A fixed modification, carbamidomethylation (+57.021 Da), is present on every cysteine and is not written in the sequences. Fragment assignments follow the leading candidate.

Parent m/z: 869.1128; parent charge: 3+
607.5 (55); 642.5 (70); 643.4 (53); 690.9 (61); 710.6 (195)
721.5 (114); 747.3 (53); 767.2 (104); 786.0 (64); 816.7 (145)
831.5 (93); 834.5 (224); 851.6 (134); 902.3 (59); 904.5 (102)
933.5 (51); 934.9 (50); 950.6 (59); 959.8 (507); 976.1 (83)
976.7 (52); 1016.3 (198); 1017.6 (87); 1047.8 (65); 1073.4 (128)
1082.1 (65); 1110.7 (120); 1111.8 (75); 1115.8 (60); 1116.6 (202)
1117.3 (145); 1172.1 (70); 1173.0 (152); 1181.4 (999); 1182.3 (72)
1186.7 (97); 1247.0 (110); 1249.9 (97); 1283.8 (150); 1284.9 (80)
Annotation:
1283.8 → y10+
642.5 → y10++
767.2 → y12++ +IK(+8.01)
816.7 → y13++ +V
959.8 → y16++ +NAT
1016.3 → y17++ +I
1073.4 → y18++ +N
1116.6 → y19++ +S
1181.4 → y20++ +E
1247.0 → y21++ +M
831.5 → y21+++
950.6 → y16-H2O++
1172.1 → y20-H2O++
710.6 → y11++ or b13++
1186.7 → y9+ or b11+
1284.9 → y10+ isotope
Hits:
  LMESNINATVIK(+8.01)PSFFMDNFLR(+10.01)	very high
Modified residues: a heavy SILAC label on K12 and a heavy SILAC label on R22
Intensity explained: 61%
Bond coverage: 9 of 21
From protein: NmrA-like domain-containing protein (NWMN_2475, A0A0H3KAP5)
Location: 131-152
Organism: Staphylococcus aureus
Neutral mass: 2604.317 Da
Residues the ladder does not order: N7-T9, I11-K12, P13-R22

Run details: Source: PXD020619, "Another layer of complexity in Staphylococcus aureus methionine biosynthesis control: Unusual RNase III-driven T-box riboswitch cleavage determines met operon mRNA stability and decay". The sample under study is from Staphylococcus aureus subsp. aureus str. Newman. Recorded for this sample: strain: Newman; material: cells; medium: chemically defined medium without methionine; treatment: methionine addition after methionine deprivation; dose: 10 mM methionine. The digestion used trypsin. MS2 resolution: low (0.5 m/z tolerance).